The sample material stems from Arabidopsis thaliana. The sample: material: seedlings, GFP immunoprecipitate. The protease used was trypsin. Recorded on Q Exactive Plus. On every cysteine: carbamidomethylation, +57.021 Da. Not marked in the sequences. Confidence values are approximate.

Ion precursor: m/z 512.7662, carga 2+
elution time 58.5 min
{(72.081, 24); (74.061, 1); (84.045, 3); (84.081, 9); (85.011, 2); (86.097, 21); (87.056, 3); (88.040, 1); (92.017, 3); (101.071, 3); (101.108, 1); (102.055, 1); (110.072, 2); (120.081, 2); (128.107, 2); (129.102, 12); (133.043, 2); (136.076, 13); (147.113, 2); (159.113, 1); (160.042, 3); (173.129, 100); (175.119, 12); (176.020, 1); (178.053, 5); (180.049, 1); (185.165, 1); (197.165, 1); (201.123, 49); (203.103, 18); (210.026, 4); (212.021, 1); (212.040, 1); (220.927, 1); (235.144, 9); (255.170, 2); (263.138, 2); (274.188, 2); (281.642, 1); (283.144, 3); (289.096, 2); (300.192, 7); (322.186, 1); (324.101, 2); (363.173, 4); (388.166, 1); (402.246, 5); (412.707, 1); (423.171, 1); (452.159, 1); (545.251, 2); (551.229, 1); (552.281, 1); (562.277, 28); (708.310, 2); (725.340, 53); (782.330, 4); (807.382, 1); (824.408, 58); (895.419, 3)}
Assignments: 173.129 a2, 824.408 y6, 725.340 y5, 201.123 b2, 562.277 y4, 72.081 imm(V), 86.097 imm(L/I), 136.076 imm(Y), 175.119 y1, 235.144 internal-VY-CO, 300.192 b3, 402.246 y3, 363.173 y5++, 84.045 imm(Q-NH3), 101.071 imm(Q), 263.138 internal-VY, 289.096 internal-CQ, 274.188 y2, 708.310 y5-NH3, 545.251 y4-NH3, 324.101 internal-YC, 133.043 imm(C(cam)), 423.171 internal-VYC, 412.707 y6++, 281.642 y4++, 807.382 y6-NH3, 388.166 internal-CQV, 452.159 internal-YCQ, 551.229 internal-VYCQ
Sequences that fit:
#1 SIVYCQVR [99%]
Elemental formula: C44H73N13O13S; Matched intensity: 81%; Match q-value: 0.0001; Residues whose order the peaks leave open: S1-I2